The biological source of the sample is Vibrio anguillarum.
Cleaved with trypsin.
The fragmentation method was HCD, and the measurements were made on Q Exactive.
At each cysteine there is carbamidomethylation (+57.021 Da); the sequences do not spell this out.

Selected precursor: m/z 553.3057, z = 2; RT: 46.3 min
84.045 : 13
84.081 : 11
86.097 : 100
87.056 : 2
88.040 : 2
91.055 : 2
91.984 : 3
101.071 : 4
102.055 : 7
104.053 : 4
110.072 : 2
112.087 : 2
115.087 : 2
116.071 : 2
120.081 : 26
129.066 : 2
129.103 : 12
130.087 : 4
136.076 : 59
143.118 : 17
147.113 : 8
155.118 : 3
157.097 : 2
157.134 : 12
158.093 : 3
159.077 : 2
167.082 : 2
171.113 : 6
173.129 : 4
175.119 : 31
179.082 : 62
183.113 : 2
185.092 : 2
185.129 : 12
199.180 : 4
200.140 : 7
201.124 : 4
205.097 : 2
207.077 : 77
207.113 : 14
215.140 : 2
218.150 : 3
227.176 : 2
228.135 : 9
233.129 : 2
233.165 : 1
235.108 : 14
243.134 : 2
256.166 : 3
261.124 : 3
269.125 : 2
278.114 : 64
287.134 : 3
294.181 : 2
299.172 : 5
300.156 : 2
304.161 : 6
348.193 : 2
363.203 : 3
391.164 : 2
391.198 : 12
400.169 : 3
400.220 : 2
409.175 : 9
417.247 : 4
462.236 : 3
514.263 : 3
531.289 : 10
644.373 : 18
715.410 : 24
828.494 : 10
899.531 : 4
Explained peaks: y1 175.119; y2 304.161; y3 417.247; y4 531.289; y5 644.373; y6 715.410; y7 828.494; y8 899.531; b1 207.077; b2 278.114; b3 391.198; b4 462.236; y1-NH3 158.093; y2-NH3 287.134; y3-NH3 400.220; y4-NH3 514.263; a1 179.082; a3 363.203; int(AL-CO) 157.134; int(AL) 185.129; int(LN-CO) 200.140; int(LE-CO) 215.140; int(LN) 228.135; int(LE) 243.134; int(ALA) 256.166; int(ALN) 299.172; Imm-E-H2O 84.045; Imm-L/I 86.097; Imm-N 87.056; Imm-E 102.055; Imm-R-NH3 112.087; Imm-Y 136.076
Candidate peptides:
1. [Carbamyl]-YALALNLER, probability 90%
Modifications: carbamylation on the N-terminus | Monoisotopic mass: 1104.5928 Da | Protein: ATP synthase subunit alpha (atpA, A0A191W7I8) | Measured neutral mass: 1104.597 Da